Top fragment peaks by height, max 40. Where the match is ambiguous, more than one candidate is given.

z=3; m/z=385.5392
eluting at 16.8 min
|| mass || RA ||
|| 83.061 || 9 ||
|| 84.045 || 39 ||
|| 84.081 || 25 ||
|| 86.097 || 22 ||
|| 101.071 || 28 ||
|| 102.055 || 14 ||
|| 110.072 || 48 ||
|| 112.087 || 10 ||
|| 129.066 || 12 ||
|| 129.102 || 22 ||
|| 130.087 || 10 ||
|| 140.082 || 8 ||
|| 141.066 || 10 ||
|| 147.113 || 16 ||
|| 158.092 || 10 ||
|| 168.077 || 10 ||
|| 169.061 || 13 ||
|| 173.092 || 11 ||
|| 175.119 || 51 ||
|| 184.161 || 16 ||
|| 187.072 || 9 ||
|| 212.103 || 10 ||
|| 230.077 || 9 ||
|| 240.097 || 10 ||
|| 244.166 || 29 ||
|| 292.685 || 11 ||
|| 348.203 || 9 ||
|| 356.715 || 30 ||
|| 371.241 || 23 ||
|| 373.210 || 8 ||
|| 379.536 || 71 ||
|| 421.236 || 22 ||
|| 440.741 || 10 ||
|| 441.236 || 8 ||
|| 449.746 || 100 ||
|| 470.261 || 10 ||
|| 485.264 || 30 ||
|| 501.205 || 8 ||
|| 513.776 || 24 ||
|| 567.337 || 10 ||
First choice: QGAGEQGRPVR - 99%
Elemental formula: C46H79N19O16 | Theoretical neutral mass: 1153.5952 Da | Precursor error: +0.5 ppm | Cleavages seen: 8 of 10 | Precursor neutral mass: 1153.596 Da
Peaks accounted for: E-H2O immonium 84.05 | a_1 101.07 | E immonium 102.06 | R-NH3 immonium 112.09 | GA internal 129.07 | a_2 158.09 | b_2-H2O 168.08 | b_2-NH3 169.06 | y_1 175.12 | GE internal 187.07 | b_3-NH3 240.10 | y_5++ 292.69 | y_6-NH3++ 348.20 | y_6++ 356.72 | y_3 371.24 | prec-H2O+++ 379.54 | y_7++ 421.24 | y_8-H2O++ 440.74 | y_8-NH3++ 441.24 | y_8++ 449.75 | y_9++ 485.26 | y_10++ 513.78 | y_5-NH3 567.34

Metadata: Organism(s): Homo sapiens. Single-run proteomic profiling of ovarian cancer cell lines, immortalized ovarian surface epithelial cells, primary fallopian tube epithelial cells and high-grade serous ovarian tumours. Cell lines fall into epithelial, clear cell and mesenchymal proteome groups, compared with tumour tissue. Fragmentation technique: HCD.